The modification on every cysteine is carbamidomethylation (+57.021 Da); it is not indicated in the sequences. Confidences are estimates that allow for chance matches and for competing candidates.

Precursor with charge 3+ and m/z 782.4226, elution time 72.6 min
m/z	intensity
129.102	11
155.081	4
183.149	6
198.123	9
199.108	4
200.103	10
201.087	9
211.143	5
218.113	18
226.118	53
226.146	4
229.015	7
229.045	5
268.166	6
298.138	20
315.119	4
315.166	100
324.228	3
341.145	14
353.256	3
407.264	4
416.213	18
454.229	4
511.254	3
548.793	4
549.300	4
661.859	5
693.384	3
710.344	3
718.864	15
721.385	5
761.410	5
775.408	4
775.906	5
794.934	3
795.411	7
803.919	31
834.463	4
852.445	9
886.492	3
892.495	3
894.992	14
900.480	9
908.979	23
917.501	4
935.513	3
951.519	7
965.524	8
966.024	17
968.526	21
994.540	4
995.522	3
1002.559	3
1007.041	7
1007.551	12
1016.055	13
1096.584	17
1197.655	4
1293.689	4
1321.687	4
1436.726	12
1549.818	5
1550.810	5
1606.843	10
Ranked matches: {"KNLRVNAGDQPGADLGPLITPQA": "almost certain, 99%"}
Calculated monoisotopic mass: 2344.2499 Da | Explained intensity: 81% | Bonds covered: 12 of 22 | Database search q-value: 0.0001 | Source protein: Methylmalonate-semialdehyde/malonate-semialdehyde dehydrogenase [acylating], mitochondrial (ALDH6A1, Q02252) | Residues the ladder does not order: K1-L3, R4-D9, P11-A13, Q22-A23
Fragment annotation:
mz,ion
218.113,y2
315.166,y3
416.213,y4
995.522,y20^2+
968.526,b9
1096.584,b10
548.793,b10^2+
1321.687,b13
1436.726,b14
718.864,b14^2+
1549.818,b15
775.408,b15^2+
1606.843,b16
803.919,b16^2+
852.445,b17^2+
908.979,b18^2+
965.524,b19^2+
1016.055,b20^2+
200.103,y2-H2O
201.087,y2-NH3
298.138,y3-NH3
1007.551,y10-NH3
226.118,b2-NH3
710.344,b14-NH3^2+
795.411,b16-NH3^2+
900.480,b18-NH3^2+
1007.041,b20-H2O^2+
155.081,internal PG
183.149,internal PL-CO
199.108,internal TP
211.143,internal PL
268.166,internal LGP
324.228,internal PLI
341.145,internal DQP
454.229,internal PGADL
511.254,internal PGADLG
549.300,b10^2+ M+1
775.906,b15^2+ M+1
966.024,b19^2+ M+1
1550.810,b15 M+1

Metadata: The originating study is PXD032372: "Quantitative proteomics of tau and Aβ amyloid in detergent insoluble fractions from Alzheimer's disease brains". The biological material was derived from Homo sapiens. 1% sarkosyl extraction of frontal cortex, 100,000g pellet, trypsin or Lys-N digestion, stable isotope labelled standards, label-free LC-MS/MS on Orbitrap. Recorded for this sample: material: frontal cortex; clinical group: Alzheimer's disease. The protease used was Lys-N. Tandem mass spectra were obtained on Orbitrap Eclipse by means of HCD fragmentation.